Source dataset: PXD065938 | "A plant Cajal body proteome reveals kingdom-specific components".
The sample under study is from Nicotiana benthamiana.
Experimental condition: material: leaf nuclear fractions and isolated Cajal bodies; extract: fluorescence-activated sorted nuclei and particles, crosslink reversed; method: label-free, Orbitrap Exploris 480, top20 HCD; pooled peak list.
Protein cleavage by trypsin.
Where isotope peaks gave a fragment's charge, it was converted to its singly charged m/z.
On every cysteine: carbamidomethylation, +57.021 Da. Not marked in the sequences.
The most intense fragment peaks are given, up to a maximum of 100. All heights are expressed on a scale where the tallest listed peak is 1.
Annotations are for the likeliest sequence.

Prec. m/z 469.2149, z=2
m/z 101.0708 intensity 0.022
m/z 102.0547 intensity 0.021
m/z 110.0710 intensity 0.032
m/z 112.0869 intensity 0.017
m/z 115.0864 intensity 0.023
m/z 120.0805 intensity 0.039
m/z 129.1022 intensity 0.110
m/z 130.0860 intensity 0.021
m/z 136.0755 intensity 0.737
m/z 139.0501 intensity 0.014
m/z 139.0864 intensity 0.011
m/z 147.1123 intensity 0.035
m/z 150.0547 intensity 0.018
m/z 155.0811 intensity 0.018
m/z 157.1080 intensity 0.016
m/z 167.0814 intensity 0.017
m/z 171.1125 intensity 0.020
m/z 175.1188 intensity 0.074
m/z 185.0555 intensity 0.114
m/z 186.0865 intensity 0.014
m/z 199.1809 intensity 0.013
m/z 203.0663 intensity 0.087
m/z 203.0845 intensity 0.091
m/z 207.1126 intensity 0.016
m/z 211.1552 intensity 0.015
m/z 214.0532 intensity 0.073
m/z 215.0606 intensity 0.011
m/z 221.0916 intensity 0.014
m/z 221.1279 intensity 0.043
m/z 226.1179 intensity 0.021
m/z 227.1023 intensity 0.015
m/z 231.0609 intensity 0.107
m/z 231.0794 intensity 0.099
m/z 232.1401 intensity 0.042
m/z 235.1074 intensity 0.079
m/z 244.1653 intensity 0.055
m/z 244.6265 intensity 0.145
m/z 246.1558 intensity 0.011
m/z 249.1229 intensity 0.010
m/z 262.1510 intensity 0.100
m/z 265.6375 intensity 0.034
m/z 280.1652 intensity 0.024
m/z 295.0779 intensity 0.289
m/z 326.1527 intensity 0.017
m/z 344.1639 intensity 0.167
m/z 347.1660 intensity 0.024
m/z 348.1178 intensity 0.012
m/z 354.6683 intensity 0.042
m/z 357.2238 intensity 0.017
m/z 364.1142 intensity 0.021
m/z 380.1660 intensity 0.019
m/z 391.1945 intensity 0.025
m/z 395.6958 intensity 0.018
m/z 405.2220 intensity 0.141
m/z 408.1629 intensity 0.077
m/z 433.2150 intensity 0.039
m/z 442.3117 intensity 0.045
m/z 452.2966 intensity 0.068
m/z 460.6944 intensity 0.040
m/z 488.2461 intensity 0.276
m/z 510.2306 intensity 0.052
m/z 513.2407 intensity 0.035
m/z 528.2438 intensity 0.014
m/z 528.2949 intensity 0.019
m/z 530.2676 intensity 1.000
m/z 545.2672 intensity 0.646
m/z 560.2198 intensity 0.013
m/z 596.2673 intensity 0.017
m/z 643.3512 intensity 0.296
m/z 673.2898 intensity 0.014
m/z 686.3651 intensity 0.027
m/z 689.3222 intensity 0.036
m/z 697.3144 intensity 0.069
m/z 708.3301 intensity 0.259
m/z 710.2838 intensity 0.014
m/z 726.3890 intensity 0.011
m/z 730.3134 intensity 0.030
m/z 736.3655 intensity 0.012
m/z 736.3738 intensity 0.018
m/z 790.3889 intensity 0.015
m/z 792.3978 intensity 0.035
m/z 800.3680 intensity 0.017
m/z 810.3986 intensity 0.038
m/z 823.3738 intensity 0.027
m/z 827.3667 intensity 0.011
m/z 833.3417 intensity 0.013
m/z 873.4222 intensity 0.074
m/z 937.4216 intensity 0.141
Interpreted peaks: {"y1 +R": 175.1188, "y4 +GSN": 433.2150, "y5 +P": 530.2676, "y5^2": 265.6375, "y6 +L": 643.3512, "y7 +M[Oxidation]": 790.3889, "y7^2": 395.6958, "b2 +M[Oxidation]M[Oxidation]": 295.0779, "b3 +L": 408.1629, "y1-18": 157.1080, "y5-17": 513.2407, "y7-64": 726.3890, "b2-64": 231.0794, "b3-64": 344.1639, "a3": 380.1660, "parent": 937.4216, "Imm-R-17": 112.0869}
Call: M[Oxidation]M[Oxidation]LPGSNR
P(correct): 99%
Modifications: oxidation on M1 and oxidation on M2
Formula: C36H64N12O13S2
Intensity explained: 35%
Precursor neutral mass: 936.415 Da